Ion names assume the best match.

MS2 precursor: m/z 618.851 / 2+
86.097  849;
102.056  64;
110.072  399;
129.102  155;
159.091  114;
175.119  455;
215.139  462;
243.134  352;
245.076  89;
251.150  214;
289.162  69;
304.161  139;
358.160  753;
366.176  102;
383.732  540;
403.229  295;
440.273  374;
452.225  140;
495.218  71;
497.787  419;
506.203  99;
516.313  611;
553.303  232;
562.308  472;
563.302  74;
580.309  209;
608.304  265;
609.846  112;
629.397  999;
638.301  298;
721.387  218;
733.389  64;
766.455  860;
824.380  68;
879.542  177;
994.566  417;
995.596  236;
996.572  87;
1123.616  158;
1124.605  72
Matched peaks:
629.40	y(5)
766.46	y(6)
86.10	immonium L/I
358.16	b(3)
516.31	y(4)
383.73	y(6)++
562.31	y(9)++
215.14	a(2)
175.12	y(1)
497.79	y(8)++
994.57	y(8)
110.07	immonium H
440.27	y(7)++
243.13	b(2)
403.23	y(3)
608.30	b(5)
553.30	y(9)-H2O++
721.39	b(6)
251.15	internal-LH
580.31	a(5)
879.54	y(7)
1123.62	y(9)
304.16	y(2)
609.85	parent-H2O++
366.18	internal-DLH
245.08	internal-ED
495.22	internal-EDLH
102.06	immonium E
What it could be:
1) IEDLHLLVER [99%]
PTMs: none
Chemical formula: C55H93N15O17
Share of listed intensity explained: 87%
Backbone bonds with an ion: 9 of 9
Measured neutral mass: 1235.687 Da
Order taken from the database: none

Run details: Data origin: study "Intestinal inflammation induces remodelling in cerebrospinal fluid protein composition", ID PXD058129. The sample was obtained from Mus musculus. Sample conditions: material: cerebrospinal fluid; extract: ENRICH-iST bead enrichment. Proteins were proteolysed with trypsin. The spectra were recorded on Q Exactive.